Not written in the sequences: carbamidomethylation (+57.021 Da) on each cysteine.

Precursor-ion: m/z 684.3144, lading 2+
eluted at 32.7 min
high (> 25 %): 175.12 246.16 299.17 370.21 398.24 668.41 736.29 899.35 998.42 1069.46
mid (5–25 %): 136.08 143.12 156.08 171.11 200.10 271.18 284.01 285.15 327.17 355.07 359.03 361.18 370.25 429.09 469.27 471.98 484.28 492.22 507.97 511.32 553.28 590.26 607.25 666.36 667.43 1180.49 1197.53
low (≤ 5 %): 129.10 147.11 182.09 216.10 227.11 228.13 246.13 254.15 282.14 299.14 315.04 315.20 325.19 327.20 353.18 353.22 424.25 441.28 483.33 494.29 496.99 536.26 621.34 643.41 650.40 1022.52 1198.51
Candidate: AVQAVYEDMDAR (confidence 99%)
Mods: none; Molecular formula: C57H90N16O21S; Intensity explained: 75%; Protein: ATP-dependent RNA helicase homolog DQX1 (DQX1, Q8TE96); Observed mass: 1366.614 Da; Order not fixed by the main ion series: A1-V2
Fragment annotation: 899.35 -> y7, 299.17 -> b3, 1069.46 -> y9, 370.21 -> b4, 998.42 -> y8, 246.16 -> y2, 175.12 -> y1, 398.24 -> VQAV internal, 736.29 -> y6, 143.12 -> a2, 590.26 -> y10-H2O^2, 607.25 -> y5, 171.11 -> b2, 492.22 -> y4, 200.10 -> QA internal, 1197.53 -> y10, 271.18 -> a3, 469.27 -> b5, 136.08 -> Imm-Y, 1180.49 -> y10-NH3, 361.18 -> y3, 282.14 -> b3-NH3, 353.18 -> b4-NH3, 228.13 -> VQ internal, 441.28 -> a5

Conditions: The sample analysed here came from Homo sapiens. Proteins were digested with trypsin. Dissociation method: HCD.